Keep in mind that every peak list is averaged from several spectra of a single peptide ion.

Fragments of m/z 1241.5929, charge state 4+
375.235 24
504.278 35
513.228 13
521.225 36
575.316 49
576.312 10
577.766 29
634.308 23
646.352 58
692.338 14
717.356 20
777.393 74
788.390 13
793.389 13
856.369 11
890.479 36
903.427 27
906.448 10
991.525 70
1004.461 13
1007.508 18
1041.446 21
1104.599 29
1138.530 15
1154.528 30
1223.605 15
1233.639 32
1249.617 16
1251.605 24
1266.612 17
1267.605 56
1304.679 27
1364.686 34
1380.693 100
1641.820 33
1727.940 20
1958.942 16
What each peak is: 375.235 is y3; 504.278 is y4; 575.316 is y5; 646.352 is y6; 777.393 is y7; 890.479 is y8; 991.525 is y9; 1104.599 is y10; 1233.639 is y11; 1304.679 is y12; 856.369 is b9; 1041.446 is b11; 521.225 is b11^2+; 1154.528 is b12; 577.766 is b12^2+; 1267.605 is b13; 634.308 is b13^2+; 1380.693 is b14; 1249.617 is b13-H2O; 576.312 is y5 isotope
Possible peptides:
* DGVHTAGAM[Oxidation]NALLLPSGN[Deamidated]TFIADTYVNDEPDAEELAEITLMAAETVR, low, 45%
* DGVHTAGAM[Oxidation]NALLLPSGNTFIADTYVN[Deamidated]DEPDAEELAEITLMAAETVR, low, 40%
The peaks do not settle the modification site.

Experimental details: The specimen is from Escherichia coli. Spectra were acquired by HCD fragmentation.